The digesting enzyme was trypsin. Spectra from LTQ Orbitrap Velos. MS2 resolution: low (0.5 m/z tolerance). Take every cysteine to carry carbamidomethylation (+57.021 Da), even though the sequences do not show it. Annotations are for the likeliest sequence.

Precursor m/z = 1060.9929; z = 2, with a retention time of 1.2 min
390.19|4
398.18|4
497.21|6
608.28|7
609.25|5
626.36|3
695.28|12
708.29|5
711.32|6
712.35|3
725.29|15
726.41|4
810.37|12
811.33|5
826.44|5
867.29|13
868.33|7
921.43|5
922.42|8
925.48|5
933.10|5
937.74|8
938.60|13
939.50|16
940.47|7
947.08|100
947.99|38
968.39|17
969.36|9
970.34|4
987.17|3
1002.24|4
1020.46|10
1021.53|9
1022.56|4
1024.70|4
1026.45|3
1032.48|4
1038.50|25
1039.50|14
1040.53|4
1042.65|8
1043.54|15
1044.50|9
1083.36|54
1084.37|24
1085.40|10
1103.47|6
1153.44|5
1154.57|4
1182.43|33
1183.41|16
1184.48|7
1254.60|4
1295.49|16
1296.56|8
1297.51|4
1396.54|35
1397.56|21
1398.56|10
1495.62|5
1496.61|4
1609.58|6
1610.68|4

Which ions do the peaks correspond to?
y4+ (390.19); b5+ (626.36); y7+ (695.28); b6-NH3+ (708.29); b6+ (725.29); b6+ isotope (726.41); y8+ (810.37); y8+ isotope (811.33); b7+ (826.44); y9+ (867.29); y9+ isotope (868.33); b8-H2O+ (921.43); b8-NH3+ (922.42); b8+ (939.50); b8+ isotope (940.47); y18++ (947.08); y10+ (968.39); y10+ isotope (969.36); b9-H2O+ (1020.46); b9+ (1038.50); b9+ isotope (1039.50); y11+ (1083.36); y11+ isotope (1084.37); b10+ (1153.44); b10+ isotope (1154.57); y12+ (1182.43); y12+ isotope (1183.41); b11+ (1254.60); y13+ (1295.49); y13+ isotope (1296.56); y14+ (1396.54); y14+ isotope (1397.56); y16+ (1609.58); y16+ isotope (1610.68)

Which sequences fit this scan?
VEPWNVTLVDTGDSSMTGGR 99%

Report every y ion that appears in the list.
y4, y7, y8, y9, y10, y11, y12, y13, y14, y16 and y18.